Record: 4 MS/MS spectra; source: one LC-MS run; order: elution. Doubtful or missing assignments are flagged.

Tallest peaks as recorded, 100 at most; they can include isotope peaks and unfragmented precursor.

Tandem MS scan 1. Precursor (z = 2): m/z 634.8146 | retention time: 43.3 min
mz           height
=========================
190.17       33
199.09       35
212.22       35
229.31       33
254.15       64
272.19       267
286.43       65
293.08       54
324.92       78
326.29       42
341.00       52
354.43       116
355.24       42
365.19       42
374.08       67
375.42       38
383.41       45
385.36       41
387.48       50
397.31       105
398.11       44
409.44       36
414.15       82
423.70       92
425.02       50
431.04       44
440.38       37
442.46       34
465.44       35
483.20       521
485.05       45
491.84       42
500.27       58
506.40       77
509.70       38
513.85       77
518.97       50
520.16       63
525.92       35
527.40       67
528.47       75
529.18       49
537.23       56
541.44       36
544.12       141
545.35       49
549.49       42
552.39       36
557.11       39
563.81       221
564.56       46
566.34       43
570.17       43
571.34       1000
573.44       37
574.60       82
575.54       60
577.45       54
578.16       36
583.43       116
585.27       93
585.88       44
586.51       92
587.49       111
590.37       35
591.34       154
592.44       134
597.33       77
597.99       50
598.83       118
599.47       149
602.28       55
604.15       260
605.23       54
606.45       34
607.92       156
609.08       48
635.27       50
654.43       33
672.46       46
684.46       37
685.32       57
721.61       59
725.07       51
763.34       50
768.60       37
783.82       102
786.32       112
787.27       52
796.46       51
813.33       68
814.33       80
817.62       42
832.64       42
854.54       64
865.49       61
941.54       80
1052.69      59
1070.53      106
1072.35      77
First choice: VVEQESNPNPR
Conf.: 0.90
Competing matches: none in contention
Fragment matches:
* 272.19 = y2
* 483.20 = y4
* 597.33 = y5
* 813.33 = y7
* 941.54 = y8
* 1070.53 = y9
* 199.09 = b2
* 585.27 = b5
* 786.32 = b7
* 254.15 = y2-H2O
* 865.49 = b8-H2O
* 787.27 = b7 isotope

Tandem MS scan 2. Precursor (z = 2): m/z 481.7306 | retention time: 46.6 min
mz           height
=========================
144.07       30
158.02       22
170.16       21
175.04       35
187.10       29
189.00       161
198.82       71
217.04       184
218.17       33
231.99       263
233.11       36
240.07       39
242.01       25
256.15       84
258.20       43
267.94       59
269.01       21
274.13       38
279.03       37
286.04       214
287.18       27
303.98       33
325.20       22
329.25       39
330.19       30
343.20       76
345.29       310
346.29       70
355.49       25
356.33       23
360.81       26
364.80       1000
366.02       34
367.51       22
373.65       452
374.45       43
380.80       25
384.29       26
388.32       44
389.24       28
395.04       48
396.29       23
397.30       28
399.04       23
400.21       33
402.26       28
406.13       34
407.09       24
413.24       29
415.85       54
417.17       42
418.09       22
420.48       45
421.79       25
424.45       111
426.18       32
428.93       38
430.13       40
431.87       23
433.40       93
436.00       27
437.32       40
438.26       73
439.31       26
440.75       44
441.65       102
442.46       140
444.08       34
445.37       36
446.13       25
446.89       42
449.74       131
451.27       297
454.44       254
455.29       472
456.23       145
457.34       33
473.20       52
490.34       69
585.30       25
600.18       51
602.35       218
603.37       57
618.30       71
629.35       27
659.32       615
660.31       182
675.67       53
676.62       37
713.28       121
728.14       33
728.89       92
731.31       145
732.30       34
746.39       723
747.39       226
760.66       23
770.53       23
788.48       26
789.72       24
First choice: unknown

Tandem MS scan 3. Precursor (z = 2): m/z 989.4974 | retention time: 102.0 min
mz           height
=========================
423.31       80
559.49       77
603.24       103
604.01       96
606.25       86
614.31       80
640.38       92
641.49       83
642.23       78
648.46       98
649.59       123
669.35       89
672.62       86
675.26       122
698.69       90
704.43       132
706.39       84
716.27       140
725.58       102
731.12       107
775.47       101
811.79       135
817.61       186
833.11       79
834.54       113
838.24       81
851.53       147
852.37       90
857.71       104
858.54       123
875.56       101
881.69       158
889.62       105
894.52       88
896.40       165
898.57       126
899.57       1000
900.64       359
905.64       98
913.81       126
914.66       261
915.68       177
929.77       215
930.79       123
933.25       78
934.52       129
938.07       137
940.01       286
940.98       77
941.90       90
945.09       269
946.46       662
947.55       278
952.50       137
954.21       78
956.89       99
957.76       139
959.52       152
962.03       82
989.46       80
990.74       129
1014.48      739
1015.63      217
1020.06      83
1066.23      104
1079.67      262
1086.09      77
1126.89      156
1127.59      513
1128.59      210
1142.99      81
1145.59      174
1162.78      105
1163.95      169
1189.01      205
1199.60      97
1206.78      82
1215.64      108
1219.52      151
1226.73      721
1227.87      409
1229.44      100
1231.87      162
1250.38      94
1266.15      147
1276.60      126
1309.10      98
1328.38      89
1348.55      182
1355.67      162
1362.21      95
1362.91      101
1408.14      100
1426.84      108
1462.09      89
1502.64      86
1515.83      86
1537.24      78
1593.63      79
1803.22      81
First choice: ESYGDSIVIDPWGTVIAR
Conf.: 0.90
Competing matches: none in contention
Fragment matches:
* 559.49 = y5
* 899.57 = y8
* 1014.48 = y9
* 1127.59 = y10
* 1226.73 = y11
* 614.31 = y11(2+)
* 1426.84 = y13
* 851.53 = b8
* 1079.67 = b10
* 946.46 = b9-H2O
* 1502.64 = b14-H2O
* 852.37 = b8 isotope
* 900.64 = y8 isotope
* 947.55 = b9-H2O isotope
* 1015.63 = y9 isotope
* 1128.59 = y10 isotope
* 1227.87 = y11 isotope

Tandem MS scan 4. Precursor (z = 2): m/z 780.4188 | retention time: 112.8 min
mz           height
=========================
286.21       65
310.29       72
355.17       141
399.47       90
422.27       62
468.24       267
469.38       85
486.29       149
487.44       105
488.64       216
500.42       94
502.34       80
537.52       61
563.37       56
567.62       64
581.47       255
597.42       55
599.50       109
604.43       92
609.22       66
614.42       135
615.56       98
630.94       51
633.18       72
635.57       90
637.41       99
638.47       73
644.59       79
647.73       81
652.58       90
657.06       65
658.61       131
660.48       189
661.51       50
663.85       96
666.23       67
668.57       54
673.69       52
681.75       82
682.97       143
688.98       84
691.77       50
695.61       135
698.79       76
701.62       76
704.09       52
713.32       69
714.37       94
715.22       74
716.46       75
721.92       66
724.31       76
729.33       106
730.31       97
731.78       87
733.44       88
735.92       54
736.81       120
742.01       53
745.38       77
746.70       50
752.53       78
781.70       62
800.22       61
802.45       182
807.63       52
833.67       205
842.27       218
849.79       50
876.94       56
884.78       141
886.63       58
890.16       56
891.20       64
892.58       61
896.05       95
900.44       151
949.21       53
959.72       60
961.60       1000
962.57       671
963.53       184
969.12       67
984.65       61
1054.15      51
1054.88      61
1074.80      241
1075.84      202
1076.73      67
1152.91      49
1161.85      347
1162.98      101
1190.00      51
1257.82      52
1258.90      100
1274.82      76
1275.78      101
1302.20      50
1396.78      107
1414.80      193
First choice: DGILSIWDTADLIK
Conf.: 0.65
Competing matches: none in contention
Fragment matches:
* 488.64 = y4
* 660.48 = y6
* 961.60 = y8
* 1074.80 = y9
* 1161.85 = y10
* 1274.82 = y11
* 286.21 = b3
* 399.47 = b4
* 486.29 = b5
* 599.50 = b6
* 900.44 = b8
* 1257.82 = y11-NH3
* 468.24 = b5-H2O
* 581.47 = b6-H2O or y10(2+)
* 469.38 = b5-H2O isotope
* 661.51 = y6 isotope
* 962.57 = y8 isotope
* 1075.84 = y9 isotope
* 1162.98 = y10 isotope

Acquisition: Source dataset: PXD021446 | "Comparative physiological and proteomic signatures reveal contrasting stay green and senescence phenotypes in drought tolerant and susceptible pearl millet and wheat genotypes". Species in the dataset: Triticum aestivum and [Pennisetum] glaucum subsp. monodii. Conditions of this sample: extract: total protein, SDS-PAGE pre-fractionated, in-gel tryptic digest. Enzyme used for proteolysis: trypsin. Precursors were fragmented using CID; instrument: LTQ Orbitrap Elite. Low-resolution MS/MS; allow 0.5 m/z on fragment masses.